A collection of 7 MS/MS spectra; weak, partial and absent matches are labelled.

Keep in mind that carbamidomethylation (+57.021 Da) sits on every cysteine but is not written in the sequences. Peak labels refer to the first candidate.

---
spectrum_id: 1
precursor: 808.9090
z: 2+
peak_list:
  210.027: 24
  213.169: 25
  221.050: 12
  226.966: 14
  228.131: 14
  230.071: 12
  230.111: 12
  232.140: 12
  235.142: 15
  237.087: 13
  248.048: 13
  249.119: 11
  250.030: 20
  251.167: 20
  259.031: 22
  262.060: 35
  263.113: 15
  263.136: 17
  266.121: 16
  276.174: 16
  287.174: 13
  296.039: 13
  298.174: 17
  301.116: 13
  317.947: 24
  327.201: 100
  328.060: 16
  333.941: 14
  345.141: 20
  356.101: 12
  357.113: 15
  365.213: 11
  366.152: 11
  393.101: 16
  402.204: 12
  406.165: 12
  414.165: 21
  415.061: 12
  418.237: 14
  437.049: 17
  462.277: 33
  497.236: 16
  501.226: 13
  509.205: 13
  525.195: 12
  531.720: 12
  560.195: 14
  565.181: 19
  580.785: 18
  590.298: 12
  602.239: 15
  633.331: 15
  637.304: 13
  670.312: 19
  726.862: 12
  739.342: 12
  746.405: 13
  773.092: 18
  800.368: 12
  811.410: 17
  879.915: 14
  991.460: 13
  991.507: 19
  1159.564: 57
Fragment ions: b3 = 327.201; y3 = 365.213; y4 = 462.277; y6 = 633.331; y12-17^2 = 637.304; b7-17 = 739.342; y7 = 746.405; y11 = 1159.564
Putative IDs:
#1 VLNMPSNDLGNPAFK: good

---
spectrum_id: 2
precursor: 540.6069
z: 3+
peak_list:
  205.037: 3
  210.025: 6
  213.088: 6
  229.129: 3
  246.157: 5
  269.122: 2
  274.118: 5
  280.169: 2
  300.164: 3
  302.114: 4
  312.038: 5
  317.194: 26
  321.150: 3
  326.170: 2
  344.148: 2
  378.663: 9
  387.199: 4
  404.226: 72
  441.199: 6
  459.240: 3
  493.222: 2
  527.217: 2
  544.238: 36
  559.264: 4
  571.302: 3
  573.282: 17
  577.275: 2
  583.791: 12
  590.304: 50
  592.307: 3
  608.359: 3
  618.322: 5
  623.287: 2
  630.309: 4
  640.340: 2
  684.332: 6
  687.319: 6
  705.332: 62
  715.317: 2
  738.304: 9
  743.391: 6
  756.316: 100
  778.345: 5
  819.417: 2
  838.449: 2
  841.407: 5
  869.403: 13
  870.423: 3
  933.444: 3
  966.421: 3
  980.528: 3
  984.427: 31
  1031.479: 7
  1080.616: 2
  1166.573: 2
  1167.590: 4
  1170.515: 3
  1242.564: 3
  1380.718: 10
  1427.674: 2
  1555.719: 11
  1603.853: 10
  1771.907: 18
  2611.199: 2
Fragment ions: y2-17 = 229.129; y2 = 246.157; y6 = 618.322; b6 = 630.309; b7 = 743.391; y7 = 778.345; b14-18 = 1427.674
Putative IDs:
#1 KDESGILVCTDVGAR: good

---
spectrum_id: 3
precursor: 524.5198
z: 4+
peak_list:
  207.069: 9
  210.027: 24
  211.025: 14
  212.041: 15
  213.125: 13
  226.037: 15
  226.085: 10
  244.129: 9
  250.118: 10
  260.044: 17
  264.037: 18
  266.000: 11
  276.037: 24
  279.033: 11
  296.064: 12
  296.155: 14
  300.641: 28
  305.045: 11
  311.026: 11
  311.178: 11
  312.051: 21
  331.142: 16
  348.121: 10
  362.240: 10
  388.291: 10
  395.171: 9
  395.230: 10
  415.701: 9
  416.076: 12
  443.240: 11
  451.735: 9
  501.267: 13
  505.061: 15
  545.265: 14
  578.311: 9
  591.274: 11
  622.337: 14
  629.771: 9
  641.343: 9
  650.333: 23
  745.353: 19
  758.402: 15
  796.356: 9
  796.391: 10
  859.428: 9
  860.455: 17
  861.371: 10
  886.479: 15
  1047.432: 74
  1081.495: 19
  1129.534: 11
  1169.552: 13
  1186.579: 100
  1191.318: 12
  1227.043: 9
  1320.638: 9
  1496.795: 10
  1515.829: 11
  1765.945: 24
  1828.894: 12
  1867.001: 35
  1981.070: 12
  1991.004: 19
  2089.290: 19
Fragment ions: b5^2 = 300.641; y9^2 = 545.265; y5 = 591.274; y16^3 = 622.337; y11-18^2 = 641.343; y11^2 = 650.333; b7 = 796.391; b15-17^2 = 859.428; y7 = 860.455; y10-17 = 1169.552; y10 = 1186.579; y15 = 1765.945
Putative IDs:
#1 DDVNRPVIPNDRITEADR: good

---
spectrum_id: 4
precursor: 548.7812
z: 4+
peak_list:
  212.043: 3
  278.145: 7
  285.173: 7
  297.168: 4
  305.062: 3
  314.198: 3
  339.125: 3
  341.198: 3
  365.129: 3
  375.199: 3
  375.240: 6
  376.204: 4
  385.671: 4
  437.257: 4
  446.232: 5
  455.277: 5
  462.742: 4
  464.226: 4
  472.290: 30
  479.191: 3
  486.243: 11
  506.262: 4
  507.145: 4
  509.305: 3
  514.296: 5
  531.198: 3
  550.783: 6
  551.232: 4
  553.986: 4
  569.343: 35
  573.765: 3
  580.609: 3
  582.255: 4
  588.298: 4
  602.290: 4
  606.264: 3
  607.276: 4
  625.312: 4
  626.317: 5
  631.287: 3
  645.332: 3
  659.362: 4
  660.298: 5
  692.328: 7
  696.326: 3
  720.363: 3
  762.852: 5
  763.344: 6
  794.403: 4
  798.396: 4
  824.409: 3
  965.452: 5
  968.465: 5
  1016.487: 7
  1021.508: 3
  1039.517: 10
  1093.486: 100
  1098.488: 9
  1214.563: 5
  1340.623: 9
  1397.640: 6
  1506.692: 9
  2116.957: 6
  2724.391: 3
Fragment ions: y5^2 = 285.173; y3 = 375.240; y4 = 472.290; y5 = 569.343; b13^2 = 762.852; b7 = 794.403; b11 = 1340.623; b13-18 = 1506.692
Putative IDs:
#1 VIDHTLDEKECPSVPPTVR: good

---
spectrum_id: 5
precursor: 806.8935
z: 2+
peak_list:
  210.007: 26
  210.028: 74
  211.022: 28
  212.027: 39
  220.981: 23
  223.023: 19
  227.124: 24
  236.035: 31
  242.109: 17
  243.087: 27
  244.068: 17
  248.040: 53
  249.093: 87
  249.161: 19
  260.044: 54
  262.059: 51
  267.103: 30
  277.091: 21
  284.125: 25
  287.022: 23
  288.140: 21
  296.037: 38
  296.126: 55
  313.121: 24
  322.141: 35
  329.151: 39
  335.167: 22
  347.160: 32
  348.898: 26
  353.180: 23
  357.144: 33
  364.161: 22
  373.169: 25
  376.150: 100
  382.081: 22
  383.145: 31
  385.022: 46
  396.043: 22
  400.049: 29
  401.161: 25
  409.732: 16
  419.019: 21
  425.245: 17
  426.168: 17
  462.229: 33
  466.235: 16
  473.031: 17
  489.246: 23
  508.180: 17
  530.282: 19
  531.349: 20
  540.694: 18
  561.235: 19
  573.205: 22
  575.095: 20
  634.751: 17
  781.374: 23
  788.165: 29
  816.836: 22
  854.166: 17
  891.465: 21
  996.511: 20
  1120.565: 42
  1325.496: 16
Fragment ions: a2 = 249.093; b2 = 277.091; y3-18 = 373.169; b3 = 376.150; b4 = 489.246; y7 = 781.374
Putative IDs:
#1 M[+15.9949]EVIELTGYVAEDK: good

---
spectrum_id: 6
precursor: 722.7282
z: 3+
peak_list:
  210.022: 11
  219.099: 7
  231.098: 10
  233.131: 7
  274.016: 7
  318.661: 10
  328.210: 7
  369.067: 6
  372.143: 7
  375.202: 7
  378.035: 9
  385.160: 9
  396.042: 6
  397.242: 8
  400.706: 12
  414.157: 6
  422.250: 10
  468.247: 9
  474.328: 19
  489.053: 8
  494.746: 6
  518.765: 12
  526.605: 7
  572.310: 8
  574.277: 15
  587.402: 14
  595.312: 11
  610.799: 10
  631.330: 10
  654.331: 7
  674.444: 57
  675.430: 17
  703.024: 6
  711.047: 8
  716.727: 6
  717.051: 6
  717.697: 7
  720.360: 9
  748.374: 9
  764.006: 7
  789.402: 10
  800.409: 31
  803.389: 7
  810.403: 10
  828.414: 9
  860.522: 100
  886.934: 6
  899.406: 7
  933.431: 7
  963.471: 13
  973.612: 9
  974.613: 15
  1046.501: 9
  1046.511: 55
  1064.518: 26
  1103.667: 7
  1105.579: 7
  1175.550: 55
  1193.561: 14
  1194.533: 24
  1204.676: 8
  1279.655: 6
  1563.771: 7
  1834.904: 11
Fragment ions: int(TE) = 231.098; b8^2 = 400.706; y7-17^2 = 422.250; y4 = 474.328; y5 = 587.402; y6 = 674.444; prec-18^3 = 716.727; prec-17^3 = 717.051; b8 = 800.409; y7 = 860.522; b9 = 963.471; y8 = 973.612; b10-18 = 1046.511; b10 = 1064.518; b11-18 = 1175.550; b11 = 1193.561
Putative IDs:
#1 SGLKELGDYTEIWSITLIK: good

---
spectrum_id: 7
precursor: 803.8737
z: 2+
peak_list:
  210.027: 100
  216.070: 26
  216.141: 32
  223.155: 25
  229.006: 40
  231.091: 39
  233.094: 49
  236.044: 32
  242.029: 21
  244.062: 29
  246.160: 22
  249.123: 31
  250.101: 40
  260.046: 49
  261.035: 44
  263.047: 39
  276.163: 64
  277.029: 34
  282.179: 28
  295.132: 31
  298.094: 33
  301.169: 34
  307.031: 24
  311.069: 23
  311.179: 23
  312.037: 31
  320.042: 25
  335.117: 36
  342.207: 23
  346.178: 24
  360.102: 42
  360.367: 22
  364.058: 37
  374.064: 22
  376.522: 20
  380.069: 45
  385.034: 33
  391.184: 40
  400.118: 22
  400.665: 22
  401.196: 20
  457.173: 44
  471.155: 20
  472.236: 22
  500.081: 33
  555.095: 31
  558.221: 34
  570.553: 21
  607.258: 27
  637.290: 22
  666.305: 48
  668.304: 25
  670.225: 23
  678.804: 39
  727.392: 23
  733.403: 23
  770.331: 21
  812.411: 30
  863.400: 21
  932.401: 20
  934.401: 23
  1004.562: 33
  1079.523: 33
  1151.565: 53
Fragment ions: b2 = 233.094; b3 = 346.178; b5-17 = 558.221; b11^2 = 637.290
Putative IDs:
#1 TMLDNIERDANDLS: tentative

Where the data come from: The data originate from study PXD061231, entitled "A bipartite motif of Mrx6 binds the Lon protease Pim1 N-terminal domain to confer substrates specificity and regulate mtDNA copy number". This one is from Saccharomyces cerevisiae. The proteins had been digested by trypsin. Instrument used: impact II. Fragments with a clear isotope pattern were recalculated as singly charged ions.